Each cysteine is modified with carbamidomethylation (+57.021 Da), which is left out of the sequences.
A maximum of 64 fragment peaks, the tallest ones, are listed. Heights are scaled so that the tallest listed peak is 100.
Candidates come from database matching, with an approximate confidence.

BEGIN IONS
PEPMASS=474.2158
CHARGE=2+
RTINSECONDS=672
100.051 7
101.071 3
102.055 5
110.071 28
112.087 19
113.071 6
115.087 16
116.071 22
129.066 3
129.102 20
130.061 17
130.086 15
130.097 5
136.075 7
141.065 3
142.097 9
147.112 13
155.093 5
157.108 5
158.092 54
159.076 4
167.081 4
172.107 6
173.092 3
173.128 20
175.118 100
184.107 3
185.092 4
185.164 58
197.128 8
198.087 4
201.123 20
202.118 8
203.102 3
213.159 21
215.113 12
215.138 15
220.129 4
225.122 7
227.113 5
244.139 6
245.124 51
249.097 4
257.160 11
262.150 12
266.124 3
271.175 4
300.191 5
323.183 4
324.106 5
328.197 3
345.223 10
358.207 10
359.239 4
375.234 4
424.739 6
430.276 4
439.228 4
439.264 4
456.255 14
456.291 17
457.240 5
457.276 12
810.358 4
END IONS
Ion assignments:
y1 +K 147.112
y6 810.358
b2 +HQ 266.124
y1-18 129.102
y1-17 130.086
b2-17 249.097
imm. Q 101.071
imm. E 102.055
imm. H 110.071
imm. Y 136.075
Suggested sequence: HQEQYDK (prob. 90%)
PTMs: none
Monoisotopic mass: 946.4145 Da
Bonds covered: 3 of 6
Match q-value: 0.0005
Protein: BMA-NSY-4 (bma-nsy-4, A0A0K0JN50)
Location: 272-278
Taxon: Brugia malayi
Neutral mass: 946.417 Da
Residues whose order the peaks leave open: E3-D6

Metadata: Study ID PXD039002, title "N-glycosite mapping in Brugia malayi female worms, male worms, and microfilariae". Sample origin: Brugia malayi. Sample conditions: material: microfilariae; time: microfilariae; treatment: PNGase F deglycosylation in 18O water; extract: total tryptic peptides (no enrichment). Cleaved with trypsin. Spectra were recorded on Q Exactive using HCD fragmentation.